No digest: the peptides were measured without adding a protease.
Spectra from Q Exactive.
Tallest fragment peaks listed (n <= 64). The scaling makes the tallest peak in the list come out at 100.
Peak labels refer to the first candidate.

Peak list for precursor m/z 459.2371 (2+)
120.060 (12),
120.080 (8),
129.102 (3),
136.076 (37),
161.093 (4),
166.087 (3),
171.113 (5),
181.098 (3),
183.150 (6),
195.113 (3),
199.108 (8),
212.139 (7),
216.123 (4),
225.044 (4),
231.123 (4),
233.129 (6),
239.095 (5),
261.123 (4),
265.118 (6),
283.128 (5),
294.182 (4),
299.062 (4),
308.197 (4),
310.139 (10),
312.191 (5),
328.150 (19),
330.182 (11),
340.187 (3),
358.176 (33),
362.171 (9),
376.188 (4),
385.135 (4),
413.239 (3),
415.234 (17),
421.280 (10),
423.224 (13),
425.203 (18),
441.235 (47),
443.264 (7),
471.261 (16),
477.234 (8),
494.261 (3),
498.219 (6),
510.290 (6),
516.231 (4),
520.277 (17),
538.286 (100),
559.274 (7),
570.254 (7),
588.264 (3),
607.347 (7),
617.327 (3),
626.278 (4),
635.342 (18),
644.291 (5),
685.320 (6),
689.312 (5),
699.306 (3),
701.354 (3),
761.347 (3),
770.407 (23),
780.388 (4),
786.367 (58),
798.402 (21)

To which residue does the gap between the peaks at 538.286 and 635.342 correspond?
The gap comes to 97.056. The residue that fits is proline (P), residue mass 97.053.

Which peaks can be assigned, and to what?
b5 (538.286), y7-H2O (786.367), b4 (441.235), imm Y (136.076), internal-PPY (358.176), a7 (770.407), b7 (798.402), internal-PTE (328.150), internal-PTEP (425.203), b6 (635.342), b5-H2O (520.277), b4-H2O (423.224), internal-PTE-H2O (310.139), y3-H2O (362.171), y4 (477.234), internal-PT (199.108), a6 (607.347), internal-PY-CO (233.129), a2 (183.150), y2-H2O (265.118), internal-PTEPPY (685.320), a5 (510.290), b3 (312.191), y2 (283.128), y6-H2O (689.312), internal-PT-CO (171.113), internal-PY (261.123), b3-H2O (294.182), b7-H2O (780.388), internal-PP (195.113), a4 (413.239), internal-PT-H2O (181.098), y5-H2O (588.264), b6-H2O (617.327)

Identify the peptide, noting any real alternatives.
LPTEPPYT - strong

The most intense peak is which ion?
The annotation at m/z 538.286 is b5, which stands for the first 5 residues (LPTEP), charge 1+.

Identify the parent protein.
Eukaryotic translation initiation factor 4H (EIF4H, Q15056), residues 36 to 43.